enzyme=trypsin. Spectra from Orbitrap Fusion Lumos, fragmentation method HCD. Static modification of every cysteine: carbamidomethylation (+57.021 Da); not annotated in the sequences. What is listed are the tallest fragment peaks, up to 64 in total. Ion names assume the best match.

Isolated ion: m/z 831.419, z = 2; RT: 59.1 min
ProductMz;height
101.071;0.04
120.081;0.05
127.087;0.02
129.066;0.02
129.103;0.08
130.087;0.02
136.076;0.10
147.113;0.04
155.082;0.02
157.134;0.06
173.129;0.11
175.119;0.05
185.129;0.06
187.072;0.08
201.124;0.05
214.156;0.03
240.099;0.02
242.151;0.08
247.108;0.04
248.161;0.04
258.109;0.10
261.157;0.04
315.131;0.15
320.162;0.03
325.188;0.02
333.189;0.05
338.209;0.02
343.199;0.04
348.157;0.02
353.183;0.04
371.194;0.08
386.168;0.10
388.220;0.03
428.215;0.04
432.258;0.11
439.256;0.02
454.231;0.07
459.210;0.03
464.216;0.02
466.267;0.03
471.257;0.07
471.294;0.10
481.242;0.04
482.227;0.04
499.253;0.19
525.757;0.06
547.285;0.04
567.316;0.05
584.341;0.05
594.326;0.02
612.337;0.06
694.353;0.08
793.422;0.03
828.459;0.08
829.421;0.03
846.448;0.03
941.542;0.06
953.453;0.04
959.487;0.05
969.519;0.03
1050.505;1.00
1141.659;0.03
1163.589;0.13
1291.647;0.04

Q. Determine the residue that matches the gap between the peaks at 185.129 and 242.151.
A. The step is 57.022; glycine (G) has residue mass 57.021 and matches it.

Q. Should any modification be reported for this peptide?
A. No, none to report.

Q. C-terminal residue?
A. Arginine (R).

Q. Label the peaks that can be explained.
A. 101.071 -> imm Q, 120.081 -> imm F, 129.066 -> internal AG, 157.134 -> a2, 175.119 -> y1, 185.129 -> b2, 187.072 -> internal GE, 214.156 -> a3, 240.099 -> internal EQ-H2O, 242.151 -> b3, 258.109 -> internal EQ, 315.131 -> internal GEQ, 333.189 -> y3, 343.199 -> a4, 353.183 -> b4-H2O, 371.194 -> b4, 386.168 -> internal AGEQ, 428.215 -> internal GEQL, 432.258 -> y4, 471.257 -> a5, 481.242 -> b5-H2O, 482.227 -> b5-NH3, 499.253 -> b5, 525.757 -> y9++, 547.285 -> y5, 584.341 -> a6, 594.326 -> b6-H2O, 612.337 -> b6, 694.353 -> y6, 793.422 -> y7, 953.453 -> y8, 1050.505 -> y9, 1163.589 -> y10, 1291.647 -> y11

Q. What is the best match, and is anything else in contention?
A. IAGEQLPCVFDVSAR (secure)
Further peaks fit a co-eluting peptide: SIGPYSLITQQPLGGK (2+), giving 147.113 -> y1, 201.124 -> b2, 261.157 -> y3, 471.294 -> y5, 828.459 -> y8, 941.542 -> y9, 1141.659 -> y11